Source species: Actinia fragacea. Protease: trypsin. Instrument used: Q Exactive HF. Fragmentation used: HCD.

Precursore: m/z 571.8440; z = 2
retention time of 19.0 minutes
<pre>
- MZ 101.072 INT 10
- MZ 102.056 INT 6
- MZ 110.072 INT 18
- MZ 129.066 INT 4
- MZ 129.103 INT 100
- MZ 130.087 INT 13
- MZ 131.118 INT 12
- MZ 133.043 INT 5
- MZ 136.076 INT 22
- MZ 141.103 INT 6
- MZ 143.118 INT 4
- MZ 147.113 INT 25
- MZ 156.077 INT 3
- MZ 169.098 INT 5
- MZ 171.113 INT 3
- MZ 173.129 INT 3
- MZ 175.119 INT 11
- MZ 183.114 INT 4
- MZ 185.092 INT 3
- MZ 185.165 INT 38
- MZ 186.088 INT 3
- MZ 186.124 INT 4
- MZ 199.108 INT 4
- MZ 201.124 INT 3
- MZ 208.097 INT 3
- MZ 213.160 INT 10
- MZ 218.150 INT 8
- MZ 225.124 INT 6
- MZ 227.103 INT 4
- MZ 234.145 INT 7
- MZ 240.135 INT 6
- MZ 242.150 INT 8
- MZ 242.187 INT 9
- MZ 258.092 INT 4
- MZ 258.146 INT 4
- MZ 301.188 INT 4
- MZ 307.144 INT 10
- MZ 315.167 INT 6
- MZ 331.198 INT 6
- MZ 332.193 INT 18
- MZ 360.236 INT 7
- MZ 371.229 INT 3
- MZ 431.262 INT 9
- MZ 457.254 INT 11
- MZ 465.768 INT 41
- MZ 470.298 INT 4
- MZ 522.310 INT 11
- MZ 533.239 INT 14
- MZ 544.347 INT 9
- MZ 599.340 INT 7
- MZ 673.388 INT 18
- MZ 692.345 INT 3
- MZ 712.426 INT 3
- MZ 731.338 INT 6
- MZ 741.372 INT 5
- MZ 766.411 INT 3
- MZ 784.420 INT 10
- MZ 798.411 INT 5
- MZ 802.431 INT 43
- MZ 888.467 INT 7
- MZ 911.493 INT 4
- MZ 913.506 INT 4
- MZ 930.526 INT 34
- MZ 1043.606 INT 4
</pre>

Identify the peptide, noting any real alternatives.
VLKEELVNAK
Reliability: very high

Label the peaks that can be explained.
y1 +K at 147.113, y2 +A at 218.150, y3 +N at 332.193, y4 +V at 431.262, y5 +L at 544.347, y6 +E at 673.388, y7 +E at 802.431, y8 +K at 930.526, y8 2+ at 465.768, y9 +L at 1043.606, y9 2+ at 522.310, b2 +VL at 213.160, b4 +KE at 470.298, b5 +E at 599.340, b6 +L at 712.426, y1-H2O at 129.103, y1-NH3 at 130.087, y2-NH3 at 201.124, y3-NH3 at 315.167, y7-H2O at 784.420, y8-NH3 at 913.506, y8-NH3 2+ at 457.254, a2 at 185.165, int. NA at 186.088, int. KE-H2O at 240.135, int. LK at 242.187, int. KE at 258.146, int. LKE at 371.229, imm. E at 102.056

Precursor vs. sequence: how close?
By calculation the m/z is 571.8426, which means an error of +2.4 ppm.

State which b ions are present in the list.
b2, b4, b5 and b6.

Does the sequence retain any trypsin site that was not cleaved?
1 missed, following K3.

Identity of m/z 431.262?
The ion y4 gives the peak at m/z 431.262; it corresponds to the last 4 residues (VNAK), charge 1+.